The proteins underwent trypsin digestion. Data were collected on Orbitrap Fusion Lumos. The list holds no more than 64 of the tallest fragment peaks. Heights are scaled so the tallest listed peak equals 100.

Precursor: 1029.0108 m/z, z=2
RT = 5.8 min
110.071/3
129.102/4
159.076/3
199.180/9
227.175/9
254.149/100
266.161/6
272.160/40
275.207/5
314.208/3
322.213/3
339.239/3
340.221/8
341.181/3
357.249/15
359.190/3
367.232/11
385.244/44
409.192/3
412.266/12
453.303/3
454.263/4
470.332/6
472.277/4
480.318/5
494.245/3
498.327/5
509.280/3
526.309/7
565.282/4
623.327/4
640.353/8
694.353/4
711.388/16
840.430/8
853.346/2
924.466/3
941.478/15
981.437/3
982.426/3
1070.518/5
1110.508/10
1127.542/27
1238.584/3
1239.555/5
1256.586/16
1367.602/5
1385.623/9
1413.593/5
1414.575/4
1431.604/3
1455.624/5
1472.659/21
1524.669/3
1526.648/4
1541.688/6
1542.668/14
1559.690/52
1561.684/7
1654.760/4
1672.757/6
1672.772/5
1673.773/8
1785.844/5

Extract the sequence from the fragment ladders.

The precursor is at m/z 1029.0108, its charge is 2+, and its neutral mass is 2056.007 Da.

Here is the y series, read from the C-terminus and starting from water plus a proton (19.018):
y2 275.207: +256.189 = possibly K + K
y3 412.266: +137.059 = H
y4 526.309: +114.043 = N
y5 640.353: +114.044 = N
y6 711.388: +71.035 = A
y7 840.430: +129.042 = E
y8 941.478: +101.048 = T
y9 1070.518: +129.040 = E
y10 1127.542: +57.024 = G
y11 1256.586: +129.044 = E
y12 1385.623: +129.037 = E
y13 1472.659: +87.036 = S
y14 1559.690: +87.031 = S
y15 1672.772: +113.082 = L/I
y16 1785.844: +113.072 = L/I
Between the last y ion and the whole peptide (MH+): 271.17 = an unresolved gap

The b ions, taken from the N-terminus, build up from a proton (1.007):
b2 159.076: +158.069 = a gap that may be A + S, or G + T (this step gives no order)
b3 272.160: +113.084 = L/I
b4 385.244: +113.084 = L/I
b5 498.327: +113.083 = L/I

Reading, N- to C-terminus: [158.069 Da]LLLSSEEGETEANNH[256.189 Da] (unresolved stretches are given as masses). L = Leu or Ile.

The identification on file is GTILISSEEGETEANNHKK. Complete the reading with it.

158.069 Da is GT, whose residues add up to 158.069.
256.189 Da is KK, whose residues add up to 256.190.
Its calculated mass is 2056.007 Da, and the precursor gives 2056.007.

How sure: high
Fragment annotation: 275.21 -> y(2); 412.27 -> y(3); 526.31 -> y(4); 640.35 -> y(5); 711.39 -> y(6); 840.43 -> y(7); 941.48 -> y(8); 1070.52 -> y(9); 1127.54 -> y(10); 1256.59 -> y(11); 1385.62 -> y(12); 1472.66 -> y(13); 1559.69 -> y(14); 1672.77 -> y(15); 1785.84 -> y(16); 159.08 -> b(2); 272.16 -> b(3); 385.24 -> b(4); 498.33 -> b(5); 129.10 -> y(1)-H2O; 509.28 -> y(4)-NH3; 623.33 -> y(5)-NH3; 1110.51 -> y(10)-NH3; 1238.58 -> y(11)-H2O; 1239.56 -> y(11)-NH3; 1455.62 -> y(13)-NH3; 1541.69 -> y(14)-H2O; 1542.67 -> y(14)-NH3; 1654.76 -> y(15)-H2O; 254.15 -> b(3)-H2O; 367.23 -> b(4)-H2O; 480.32 -> b(5)-H2O; 357.25 -> a(4); 470.33 -> a(5); 199.18 -> internal IL-CO; 227.18 -> internal IL; 266.16 -> internal HK; 314.21 -> internal LIS; 494.25 -> internal NNHK; 110.07 -> H immonium; 1673.77 -> y(15) 13C